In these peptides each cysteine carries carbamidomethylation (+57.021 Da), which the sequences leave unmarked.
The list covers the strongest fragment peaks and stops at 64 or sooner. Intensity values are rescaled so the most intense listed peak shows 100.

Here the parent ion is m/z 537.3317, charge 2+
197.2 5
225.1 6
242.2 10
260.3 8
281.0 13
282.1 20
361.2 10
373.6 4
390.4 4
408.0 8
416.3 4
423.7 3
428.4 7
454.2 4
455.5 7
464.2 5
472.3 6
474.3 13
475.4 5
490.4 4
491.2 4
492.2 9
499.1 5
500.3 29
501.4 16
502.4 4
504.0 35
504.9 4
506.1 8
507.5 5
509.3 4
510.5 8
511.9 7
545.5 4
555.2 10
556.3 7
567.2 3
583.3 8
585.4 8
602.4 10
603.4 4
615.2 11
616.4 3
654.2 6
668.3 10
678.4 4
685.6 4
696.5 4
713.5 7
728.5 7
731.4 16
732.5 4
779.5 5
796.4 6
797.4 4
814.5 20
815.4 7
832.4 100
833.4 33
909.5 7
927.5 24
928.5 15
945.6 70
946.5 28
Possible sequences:
- KLTEQITLK (confident, 99%)
Mods: none
Elemental formula: C48H88N12O15
Calculated mass: 1072.6492 Da
Cleavages seen: 8 of 8
From protein: Ribosomal protein L13 (TCDM_02783, V5B599)
Protein's organism: Trypanosoma cruzi
Fragment annotation: 225.1 (b2-NH3) | 242.2 (b2) | 260.3 (y2) | 361.2 (y3) | 454.2 (b4-H2O) | 472.3 (b4) | 474.3 (y4) | 475.4 (y4 13C) | 583.3 (b5-NH3) | 585.4 (y5-NH3) | 602.4 (y5) | 603.4 (y5 13C) | 696.5 (b6-NH3) | 731.4 (y6) | 732.5 (y6 13C) | 796.4 (b7-H2O) | 814.5 (b7) | 832.4 (y7) | 833.4 (y7 13C) | 909.5 (b8-H2O) | 927.5 (b8) | 945.6 (y8) | 946.5 (y8 13C)

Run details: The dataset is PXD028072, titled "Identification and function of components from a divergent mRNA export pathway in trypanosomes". The specimen is from Trypanosoma cruzi Dm28c. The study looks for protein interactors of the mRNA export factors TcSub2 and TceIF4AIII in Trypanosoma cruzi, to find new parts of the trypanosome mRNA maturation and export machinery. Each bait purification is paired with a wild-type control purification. Conditions of this sample: strain: Dm28c; genotype: wild type. For digestion, trypsin was used. Data acquired on LTQ Orbitrap XL ETD. The fragment scans are low resolution (about ±0.5 m/z).